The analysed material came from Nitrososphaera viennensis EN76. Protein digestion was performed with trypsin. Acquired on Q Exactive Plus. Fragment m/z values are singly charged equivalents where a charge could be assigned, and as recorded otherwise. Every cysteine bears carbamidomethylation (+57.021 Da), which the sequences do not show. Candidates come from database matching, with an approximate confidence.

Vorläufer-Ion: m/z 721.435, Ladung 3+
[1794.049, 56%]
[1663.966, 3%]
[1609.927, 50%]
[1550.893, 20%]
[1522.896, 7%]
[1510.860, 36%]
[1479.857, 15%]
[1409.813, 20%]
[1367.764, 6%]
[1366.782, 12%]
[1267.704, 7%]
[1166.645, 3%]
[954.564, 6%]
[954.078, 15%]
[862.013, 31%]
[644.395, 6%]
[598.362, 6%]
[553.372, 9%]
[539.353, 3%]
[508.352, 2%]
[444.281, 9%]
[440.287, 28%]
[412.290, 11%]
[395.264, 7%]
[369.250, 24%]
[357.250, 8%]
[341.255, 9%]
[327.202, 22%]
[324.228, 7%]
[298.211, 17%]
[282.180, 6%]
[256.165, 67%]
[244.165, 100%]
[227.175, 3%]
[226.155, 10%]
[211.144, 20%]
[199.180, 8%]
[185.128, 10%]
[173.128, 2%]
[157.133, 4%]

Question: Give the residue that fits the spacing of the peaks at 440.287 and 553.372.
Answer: The residue mass of leucine or isoleucine (L/I) is 113.084, which matches the gap of 113.085.

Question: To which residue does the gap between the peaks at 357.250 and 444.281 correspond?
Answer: Observed 87.031, residue mass 87.032, matched to serine (S).

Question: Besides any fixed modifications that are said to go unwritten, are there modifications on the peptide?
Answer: No modification to report.

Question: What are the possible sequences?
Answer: AALLALVTGRPVEQVTVSLPK [almost certain, 99%]

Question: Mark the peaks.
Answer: 157.133 is internal-AL-CO, 185.128 is internal-AL, 199.180 is internal-LL-CO, 211.144 is internal-LP, 226.155 is y2-H2O+, 227.175 is internal-LL, 244.165 is y2+, 256.165 is b3+, 298.211 is internal-ALL, 341.255 is a4+, 357.250 is y3+, 369.250 is b4+, 412.290 is a5+, 440.287 is b5+, 444.281 is y4+, 553.372 is b6+, 644.395 is y6+, 862.013 is y16++, 954.078 is y18++, 1409.813 is y13+, 1510.860 is y14+, 1609.927 is y15+, 1794.049 is y17+